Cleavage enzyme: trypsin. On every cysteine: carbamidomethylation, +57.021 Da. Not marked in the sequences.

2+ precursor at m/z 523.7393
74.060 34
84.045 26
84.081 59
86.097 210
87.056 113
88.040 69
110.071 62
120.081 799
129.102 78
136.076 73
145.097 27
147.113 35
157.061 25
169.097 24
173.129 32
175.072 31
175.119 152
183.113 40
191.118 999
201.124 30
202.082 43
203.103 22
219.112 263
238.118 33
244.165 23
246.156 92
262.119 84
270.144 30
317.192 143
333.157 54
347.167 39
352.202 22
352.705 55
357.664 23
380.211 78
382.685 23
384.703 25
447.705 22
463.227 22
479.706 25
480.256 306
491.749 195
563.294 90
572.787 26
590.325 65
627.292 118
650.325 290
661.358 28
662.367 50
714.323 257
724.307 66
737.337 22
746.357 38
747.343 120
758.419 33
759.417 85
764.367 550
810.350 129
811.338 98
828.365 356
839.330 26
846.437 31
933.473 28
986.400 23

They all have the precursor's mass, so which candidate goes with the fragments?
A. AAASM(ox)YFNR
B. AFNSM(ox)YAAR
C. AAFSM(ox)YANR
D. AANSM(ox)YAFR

Option B, AFNSM(ox)YAAR.

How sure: confident
Marked peaks:
87.056 → imm(N)
120.081 → imm(F)
136.076 → imm(Y)
175.119 → y1+
191.118 → a2+
202.082 → internal NS
219.112 → b2+
246.156 → y2+
262.119 → internal FN
317.192 → y3+
333.157 → b3+
357.664 → y6++
463.227 → y4-NH3+
479.706 → y8-NH3++
480.256 → y4+
563.294 → y5-CH4SO+
627.292 → y5+
650.325 → y6-CH4SO+
714.323 → y6+
764.367 → y7-CH4SO+
810.350 → y7-H2O+
811.338 → y7-NH3+
828.365 → y7+